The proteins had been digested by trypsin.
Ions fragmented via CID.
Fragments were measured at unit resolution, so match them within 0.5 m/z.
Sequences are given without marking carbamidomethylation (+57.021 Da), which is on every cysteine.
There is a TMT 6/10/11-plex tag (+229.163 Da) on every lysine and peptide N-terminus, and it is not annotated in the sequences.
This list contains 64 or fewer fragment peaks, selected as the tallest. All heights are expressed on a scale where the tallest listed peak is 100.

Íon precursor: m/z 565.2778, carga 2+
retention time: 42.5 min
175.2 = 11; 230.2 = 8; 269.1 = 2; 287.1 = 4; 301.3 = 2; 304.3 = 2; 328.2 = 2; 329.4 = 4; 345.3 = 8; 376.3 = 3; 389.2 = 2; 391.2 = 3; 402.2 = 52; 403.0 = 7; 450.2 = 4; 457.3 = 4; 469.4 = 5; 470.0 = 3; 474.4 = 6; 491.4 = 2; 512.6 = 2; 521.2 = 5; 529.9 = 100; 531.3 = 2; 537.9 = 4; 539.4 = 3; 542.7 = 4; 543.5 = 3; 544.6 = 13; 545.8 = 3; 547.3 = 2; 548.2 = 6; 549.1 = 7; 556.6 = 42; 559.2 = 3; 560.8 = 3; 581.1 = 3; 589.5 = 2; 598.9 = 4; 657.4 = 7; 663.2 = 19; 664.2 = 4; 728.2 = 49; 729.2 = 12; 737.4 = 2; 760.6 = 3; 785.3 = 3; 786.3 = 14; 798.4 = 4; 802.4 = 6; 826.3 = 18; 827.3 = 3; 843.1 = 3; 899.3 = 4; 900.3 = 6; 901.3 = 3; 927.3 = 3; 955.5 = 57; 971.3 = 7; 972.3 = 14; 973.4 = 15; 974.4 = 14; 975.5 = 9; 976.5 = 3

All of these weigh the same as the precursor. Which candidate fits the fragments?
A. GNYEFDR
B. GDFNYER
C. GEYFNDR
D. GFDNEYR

Answer: B

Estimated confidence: highly likely, 95%
Matched peaks:
175.2	y1
581.1	y4
728.2	y5
843.1	y6
287.1	b1
402.2	b2
549.1	b3
663.2	b4
826.3	b5
955.5	b6
450.2	y3-NH3
531.3	b3-H2O
521.2	a3
556.6	prec-H2O++
664.2	b4 iso1
729.2	y5 iso1
827.3	b5 iso1